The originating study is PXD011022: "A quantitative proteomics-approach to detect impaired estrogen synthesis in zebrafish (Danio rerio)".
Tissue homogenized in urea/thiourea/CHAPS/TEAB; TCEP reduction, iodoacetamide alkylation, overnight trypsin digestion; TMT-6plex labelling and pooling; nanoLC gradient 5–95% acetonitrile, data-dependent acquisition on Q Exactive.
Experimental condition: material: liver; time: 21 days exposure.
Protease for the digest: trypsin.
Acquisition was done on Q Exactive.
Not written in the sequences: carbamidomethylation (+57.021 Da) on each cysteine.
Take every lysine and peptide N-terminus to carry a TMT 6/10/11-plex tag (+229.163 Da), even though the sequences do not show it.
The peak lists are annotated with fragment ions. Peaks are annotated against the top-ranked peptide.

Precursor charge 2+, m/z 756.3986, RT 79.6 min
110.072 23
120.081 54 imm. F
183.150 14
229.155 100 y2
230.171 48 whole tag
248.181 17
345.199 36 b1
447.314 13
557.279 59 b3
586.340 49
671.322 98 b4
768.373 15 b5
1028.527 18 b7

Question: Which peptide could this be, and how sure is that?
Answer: DPDNPLFAPSPL (confidence 0.99)

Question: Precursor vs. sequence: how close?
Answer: Using the theoretical m/z of 756.4008, one obtains an error of -2.9 ppm.

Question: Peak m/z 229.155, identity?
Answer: m/z 229.155 = y2; the last 2 residues (PL), charge 1+.

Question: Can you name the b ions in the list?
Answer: b1, b3, b4, b5 and b7.